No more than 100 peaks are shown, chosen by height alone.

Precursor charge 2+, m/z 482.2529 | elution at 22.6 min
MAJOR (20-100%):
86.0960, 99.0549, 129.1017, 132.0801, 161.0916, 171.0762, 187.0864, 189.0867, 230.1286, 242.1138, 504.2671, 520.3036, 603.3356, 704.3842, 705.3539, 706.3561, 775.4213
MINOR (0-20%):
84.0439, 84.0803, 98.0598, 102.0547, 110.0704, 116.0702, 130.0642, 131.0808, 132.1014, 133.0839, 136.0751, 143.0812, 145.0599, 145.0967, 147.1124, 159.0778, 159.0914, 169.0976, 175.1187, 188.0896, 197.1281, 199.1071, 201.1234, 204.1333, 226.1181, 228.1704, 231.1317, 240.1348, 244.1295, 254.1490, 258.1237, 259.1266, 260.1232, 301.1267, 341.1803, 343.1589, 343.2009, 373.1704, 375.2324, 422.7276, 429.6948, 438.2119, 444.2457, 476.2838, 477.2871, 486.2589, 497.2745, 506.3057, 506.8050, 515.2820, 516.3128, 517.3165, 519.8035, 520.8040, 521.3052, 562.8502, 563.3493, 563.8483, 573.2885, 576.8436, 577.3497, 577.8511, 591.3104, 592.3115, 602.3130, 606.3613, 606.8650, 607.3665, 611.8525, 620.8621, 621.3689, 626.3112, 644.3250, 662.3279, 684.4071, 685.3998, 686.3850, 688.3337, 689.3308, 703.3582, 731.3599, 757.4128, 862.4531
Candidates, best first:
- TSATVKDEL	very strong
Modified residues: none; Chemical formula: C40H70N10O17; Mass error: -0.8 ppm; Bond coverage: 7 of 8; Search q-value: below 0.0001; Protein match: WD domain, G-beta repeat-containing protein (TGME49_294250, A0A125YFJ0); Residues: 510-518; Neutral mass: 962.491 Da; Stretches of unproven order: K6-D7
Peak identities: 84.0439: E-H2O immonium, 84.0803: K-NH3 immonium, 86.0960: L/I immonium, 102.0547: E immonium, 132.1014: y1+, 161.0916: a2+, 171.0762: b2-H2O+, 189.0867: b2+, 242.1138: b3-H2O+, 260.1232: b3+, 343.1589: b4-H2O+, 373.1704: KDE internal, 422.7276: y8-H2O++, 444.2457: TVKD internal, 486.2589: y4-H2O+, 504.2671: y4+, 603.3356: y5+, 703.3582: b7+, 704.3842: y6+, 757.4128: y7-H2O+, 775.4213: y7+, 862.4531: y8+
Another precursor seems to contribute: AWNDTTVR, 2+, precursor 481.74. Ions: 175.1187: y1+, 258.1237: b2+, 375.2324: y3+, 476.2838: y4+, 591.3104: y5+, 705.3539: y6+

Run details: Taxon: Toxoplasma gondii ME49. Recorded for this sample: strain: ME49; extract: in-gel tryptic digest. enzyme=trypsin. Mass spectrometer used: Orbitrap Eclipse.